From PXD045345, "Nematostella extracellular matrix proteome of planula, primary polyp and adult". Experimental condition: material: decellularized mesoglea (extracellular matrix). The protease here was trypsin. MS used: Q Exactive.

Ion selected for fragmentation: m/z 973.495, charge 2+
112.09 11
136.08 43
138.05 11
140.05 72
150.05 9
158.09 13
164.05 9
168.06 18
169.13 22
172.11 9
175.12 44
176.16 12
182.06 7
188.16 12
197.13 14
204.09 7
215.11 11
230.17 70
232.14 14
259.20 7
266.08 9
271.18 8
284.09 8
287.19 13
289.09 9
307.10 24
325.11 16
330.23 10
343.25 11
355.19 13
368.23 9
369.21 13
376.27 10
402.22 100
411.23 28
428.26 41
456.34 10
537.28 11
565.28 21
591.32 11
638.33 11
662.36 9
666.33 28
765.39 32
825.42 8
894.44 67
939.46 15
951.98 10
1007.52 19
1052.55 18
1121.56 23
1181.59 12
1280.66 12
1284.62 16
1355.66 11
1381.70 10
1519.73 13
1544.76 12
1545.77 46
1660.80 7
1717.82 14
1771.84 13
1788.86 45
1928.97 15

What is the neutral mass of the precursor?
The value is 1944.975 Da, the product of (m/z − 1.00728) and 2.

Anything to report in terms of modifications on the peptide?
Yes (a TMT 6/10/11-plex tag on the N-terminus).

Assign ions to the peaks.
{"y1": 175.12, "y2": 232.14, "y4": 428.26, "y5": 591.32, "y6": 662.36, "y7": 825.42, "y8": 939.46, "y9": 1052.55, "y10": 1181.59, "y11": 1280.66, "y12": 1381.70, "y13": 1544.76, "b1": 287.19, "b2": 402.22, "b3": 565.28, "b4": 666.33, "b5": 765.39, "b6": 894.44, "b7": 1007.52, "b8": 1121.56, "b9": 1284.62, "b10": 1355.66, "y1-NH3": 158.09, "y2-NH3": 215.11, "y4-NH3": 411.23, "a1": 259.20, "a3": 537.28, "a4": 638.33, "internal PV-CO": 169.13, "internal PV": 197.13, "R-NH3 immonium": 112.09, "Y immonium": 136.08, "cleaved tag": 230.17}

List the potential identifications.
(tmt)-GDYTVEINYAYPVGR
Reliability: confident, 99%
Not ruled out: none found